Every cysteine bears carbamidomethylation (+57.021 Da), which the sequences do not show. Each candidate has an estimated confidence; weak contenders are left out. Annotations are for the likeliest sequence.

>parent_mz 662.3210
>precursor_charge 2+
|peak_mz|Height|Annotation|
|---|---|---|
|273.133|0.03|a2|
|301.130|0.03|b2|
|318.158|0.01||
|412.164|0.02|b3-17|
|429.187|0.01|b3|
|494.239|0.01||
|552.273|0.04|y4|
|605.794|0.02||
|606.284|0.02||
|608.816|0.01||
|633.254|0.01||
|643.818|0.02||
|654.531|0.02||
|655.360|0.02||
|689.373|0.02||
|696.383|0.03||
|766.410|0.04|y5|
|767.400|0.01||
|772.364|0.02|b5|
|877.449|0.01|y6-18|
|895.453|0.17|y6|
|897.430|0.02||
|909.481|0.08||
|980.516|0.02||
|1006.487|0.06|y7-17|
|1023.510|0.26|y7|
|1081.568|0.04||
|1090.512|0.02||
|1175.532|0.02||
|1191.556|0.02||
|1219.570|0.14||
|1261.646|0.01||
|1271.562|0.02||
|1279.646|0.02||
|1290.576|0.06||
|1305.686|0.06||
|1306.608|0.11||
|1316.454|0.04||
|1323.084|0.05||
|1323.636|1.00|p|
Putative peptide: NWQEK(hib)DVYR - probable, 90%
Modifications: hydroxyisobutyrylation on K5
Theoretical neutral mass: 1322.6255 Da
Mass error: +1.5 ppm
Explained intensity: 64%
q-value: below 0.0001
Measured neutral mass: 1322.627 Da
Residues the ladder does not order: N1-W2, D6-R9

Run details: This sample is of Mus musculus origin. Recorded for this sample: material: kidney. The digest was prepared with trypsin. Data acquired on timsTOF Pro. These are deconvoluted peaks, so an ion of higher charge, the precursor included, can appear at its 1+ m/z.